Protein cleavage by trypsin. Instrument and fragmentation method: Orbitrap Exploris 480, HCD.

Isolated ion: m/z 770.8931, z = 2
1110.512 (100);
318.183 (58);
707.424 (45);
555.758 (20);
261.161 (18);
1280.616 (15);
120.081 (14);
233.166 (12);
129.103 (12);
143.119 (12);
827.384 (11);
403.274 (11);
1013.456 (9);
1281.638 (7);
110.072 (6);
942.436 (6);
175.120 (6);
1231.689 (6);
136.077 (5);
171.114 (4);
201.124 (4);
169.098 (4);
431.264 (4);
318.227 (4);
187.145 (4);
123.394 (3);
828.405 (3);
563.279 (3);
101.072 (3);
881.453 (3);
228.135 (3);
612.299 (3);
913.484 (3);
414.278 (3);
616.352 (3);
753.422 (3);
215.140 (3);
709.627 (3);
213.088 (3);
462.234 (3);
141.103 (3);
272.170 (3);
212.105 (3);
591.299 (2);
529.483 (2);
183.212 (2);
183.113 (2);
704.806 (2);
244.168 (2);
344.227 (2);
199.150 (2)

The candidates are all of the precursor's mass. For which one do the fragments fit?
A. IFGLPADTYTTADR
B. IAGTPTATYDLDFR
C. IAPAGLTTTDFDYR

IFGLPADTYTTADR, choice A. b and y ions matched to peaks: 12 for A, 2 for B and 1 for C.

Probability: 0.99
Annotation: [(120.081, "immonium F"), (136.077, "immonium Y"), (141.103, "int(PA-CO)"), (143.119, "int(GL-CO)"), (169.098, "int(PA)"), (171.114, "int(GL)"), (175.120, "y1"), (233.166, "a2"), (261.161, "b2"), (318.183, "b3"), (403.274, "a4"), (431.264, "b4"), (462.234, "y4"), (555.758, "y10^2"), (563.279, "y5"), (612.299, "y11^2"), (827.384, "y7"), (1013.456, "y9"), (1110.512, "y10"), (1280.616, "y12")]